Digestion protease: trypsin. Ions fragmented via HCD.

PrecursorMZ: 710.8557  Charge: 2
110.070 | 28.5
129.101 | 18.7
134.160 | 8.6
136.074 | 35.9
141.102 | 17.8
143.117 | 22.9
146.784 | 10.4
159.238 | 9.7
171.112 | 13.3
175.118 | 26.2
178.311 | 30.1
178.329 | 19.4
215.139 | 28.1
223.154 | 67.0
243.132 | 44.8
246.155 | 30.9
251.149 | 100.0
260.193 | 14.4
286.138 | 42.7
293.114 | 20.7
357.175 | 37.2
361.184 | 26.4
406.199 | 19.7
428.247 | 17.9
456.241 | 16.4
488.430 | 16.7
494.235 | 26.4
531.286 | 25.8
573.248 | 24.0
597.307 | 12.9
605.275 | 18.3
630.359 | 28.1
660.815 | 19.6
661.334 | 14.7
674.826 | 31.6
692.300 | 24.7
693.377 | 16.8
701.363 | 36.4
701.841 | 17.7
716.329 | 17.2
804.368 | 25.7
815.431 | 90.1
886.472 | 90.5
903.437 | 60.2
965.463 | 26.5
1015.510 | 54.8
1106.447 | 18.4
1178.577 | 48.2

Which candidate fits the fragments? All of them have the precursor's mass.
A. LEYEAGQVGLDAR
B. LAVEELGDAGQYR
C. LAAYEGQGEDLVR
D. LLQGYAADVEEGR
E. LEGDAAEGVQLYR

A, that is, LEYEAGQVGLDAR. Matches among the b and y ions: 11 for A, 1 for B, 1 for C, 2 for D and 3 for E.

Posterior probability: 99%
Identified fragments: y1 at 175.118, y2 at 246.155, y3 at 361.184, y5 at 531.286, y6 at 630.359, y8 at 815.431, y9 at 886.472, y10 at 1015.510, y11 at 1178.577, b2 at 243.132, b3 at 406.199, a2 at 215.139, prec-H2O 2+ at 701.841, GLD internal at 286.138, GLDA internal at 357.175, imm(Y) at 136.074